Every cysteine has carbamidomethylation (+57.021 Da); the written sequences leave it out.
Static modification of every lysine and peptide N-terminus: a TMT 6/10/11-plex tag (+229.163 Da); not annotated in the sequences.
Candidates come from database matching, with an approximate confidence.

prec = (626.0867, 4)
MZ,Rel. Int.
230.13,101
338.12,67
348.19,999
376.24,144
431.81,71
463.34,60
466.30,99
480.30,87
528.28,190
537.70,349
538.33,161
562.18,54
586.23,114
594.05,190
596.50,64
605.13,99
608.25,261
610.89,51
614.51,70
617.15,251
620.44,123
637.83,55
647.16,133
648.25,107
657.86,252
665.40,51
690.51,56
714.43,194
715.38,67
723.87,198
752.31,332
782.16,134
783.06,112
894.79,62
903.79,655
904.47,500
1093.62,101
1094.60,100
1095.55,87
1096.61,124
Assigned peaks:
376.24,y1
647.16,y9(2+)
230.13,b2(2+)
605.13,b8(2+)
637.83,y9-H2O(2+)
596.50,b8-H2O(2+)
Best match: DNLLHQQMLQSEIQAM(+15.99)K
Confidence: low

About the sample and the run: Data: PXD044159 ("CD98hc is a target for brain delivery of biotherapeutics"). Source organism: Homo sapiens. Digestion of the proteins employed trypsin. Acquired on Orbitrap Fusion with CID. Low-resolution MS/MS; allow 0.5 m/z on fragment masses.